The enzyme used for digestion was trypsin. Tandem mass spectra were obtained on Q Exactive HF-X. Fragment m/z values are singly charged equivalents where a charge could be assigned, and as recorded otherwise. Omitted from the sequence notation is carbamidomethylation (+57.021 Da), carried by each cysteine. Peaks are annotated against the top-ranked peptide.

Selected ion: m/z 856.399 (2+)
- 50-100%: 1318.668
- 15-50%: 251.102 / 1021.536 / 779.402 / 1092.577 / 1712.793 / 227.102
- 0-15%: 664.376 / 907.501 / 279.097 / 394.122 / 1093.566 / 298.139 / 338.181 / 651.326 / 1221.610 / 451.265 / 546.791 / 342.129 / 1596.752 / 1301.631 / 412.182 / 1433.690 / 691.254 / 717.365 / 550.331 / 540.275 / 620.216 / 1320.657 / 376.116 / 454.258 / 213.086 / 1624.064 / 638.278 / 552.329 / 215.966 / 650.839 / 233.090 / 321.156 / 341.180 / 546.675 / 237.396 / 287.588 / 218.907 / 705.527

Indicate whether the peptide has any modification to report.
No modifications to list.

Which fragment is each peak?
338.18 -> y2, 451.27 -> y3, 550.33 -> y4, 664.38 -> y5, 779.40 -> y6, 907.50 -> y7, 1021.54 -> y8, 1092.58 -> y9, 546.79 -> y9²⁺, 1221.61 -> y10, 1318.67 -> y11, 1433.69 -> y12, 1596.75 -> y13, 279.10 -> b2, 394.12 -> b3, 620.22 -> b5, 691.25 -> b6, 321.16 -> y2-NH3, 1301.63 -> y11-NH3, 650.84 -> y11-H2O²⁺, 651.33 -> y11-NH3²⁺, 376.12 -> b3-H2O, 251.10 -> a2, 213.09 -> internal-DP, 227.10 -> internal-PE, 298.14 -> internal-PEA, 342.13 -> internal-DPE, 412.18 -> internal-PEAN, 540.28 -> internal-PEANK

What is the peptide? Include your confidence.
DYDPEANKDNVLYR - 99%

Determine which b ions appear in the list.
b2, b3, b5 and b6.

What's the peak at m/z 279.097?
That's b2 at m/z 279.097, in other words the first 2 residues (DY), charge 1+.